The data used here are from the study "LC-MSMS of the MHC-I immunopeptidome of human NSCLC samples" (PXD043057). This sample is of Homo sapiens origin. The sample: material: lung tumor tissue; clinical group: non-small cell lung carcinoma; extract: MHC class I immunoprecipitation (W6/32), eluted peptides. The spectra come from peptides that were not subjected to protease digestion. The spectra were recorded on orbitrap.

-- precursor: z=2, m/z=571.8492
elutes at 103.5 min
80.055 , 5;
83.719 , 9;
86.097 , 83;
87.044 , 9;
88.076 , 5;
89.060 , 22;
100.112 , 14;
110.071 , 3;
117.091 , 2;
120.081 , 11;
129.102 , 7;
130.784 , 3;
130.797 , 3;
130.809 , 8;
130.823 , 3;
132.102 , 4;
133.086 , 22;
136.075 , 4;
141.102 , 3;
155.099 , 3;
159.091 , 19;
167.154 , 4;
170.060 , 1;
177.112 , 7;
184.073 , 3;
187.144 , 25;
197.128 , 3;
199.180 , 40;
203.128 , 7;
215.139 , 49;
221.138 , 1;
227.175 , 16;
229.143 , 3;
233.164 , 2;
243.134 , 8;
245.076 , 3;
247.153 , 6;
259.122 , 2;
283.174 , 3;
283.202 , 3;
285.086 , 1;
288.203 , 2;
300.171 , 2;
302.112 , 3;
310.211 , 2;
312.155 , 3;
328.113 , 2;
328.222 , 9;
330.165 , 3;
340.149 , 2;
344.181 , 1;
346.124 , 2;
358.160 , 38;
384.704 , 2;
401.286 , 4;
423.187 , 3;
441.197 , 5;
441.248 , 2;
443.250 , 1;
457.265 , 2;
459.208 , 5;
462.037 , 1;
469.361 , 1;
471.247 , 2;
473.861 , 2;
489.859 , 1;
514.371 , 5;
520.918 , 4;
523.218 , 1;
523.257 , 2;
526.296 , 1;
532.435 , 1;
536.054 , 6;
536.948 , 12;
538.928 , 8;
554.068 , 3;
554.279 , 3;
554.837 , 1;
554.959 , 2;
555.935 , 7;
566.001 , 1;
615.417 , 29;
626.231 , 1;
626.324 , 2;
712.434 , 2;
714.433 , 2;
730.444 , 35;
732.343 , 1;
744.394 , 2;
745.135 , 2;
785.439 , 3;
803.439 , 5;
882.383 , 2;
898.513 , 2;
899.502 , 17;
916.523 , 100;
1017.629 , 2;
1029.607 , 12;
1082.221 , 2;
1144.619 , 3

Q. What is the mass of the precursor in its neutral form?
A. The value is 1141.684 Da, the product of (m/z − 1.00728) and 2.

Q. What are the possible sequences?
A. ILWDTLLRL (confidence 99%)

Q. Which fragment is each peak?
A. 132.10 -> y1 +L; 288.20 -> y2 +R; 401.29 -> y3 +L; 514.37 -> y4 +L; 615.42 -> y5 +T; 730.44 -> y6 +D; 916.52 -> y7 +W; 1029.61 -> y8 +L; 227.18 -> b2 +IL; 712.43 -> y6-H2O; 898.51 -> y7-H2O; 899.50 -> y7-NH3; 199.18 -> a2; 187.14 -> TL-CO internal; 197.13 -> TL-H2O internal; 215.14 -> TL internal; 300.17 -> LW internal; 302.11 -> WD internal; 310.21 -> TLL-H2O internal; 312.16 -> DTL-H2O internal; 328.22 -> TLL internal; 330.17 -> DTL internal; 443.25 -> DTLL internal; 86.10 -> Imm-L/I; 159.09 -> Imm-W

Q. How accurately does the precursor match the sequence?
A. The theoretical m/z is 571.8502, which gives an error of -1.8 ppm.

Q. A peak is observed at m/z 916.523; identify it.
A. The ion y7 accounts for m/z 916.523: the last 7 residues (WDTLLRL), charge 1+.

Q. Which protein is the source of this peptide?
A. Protein O-mannosyl-transferase 2 (POMT2, Q9UKY4), residues 679 to 687.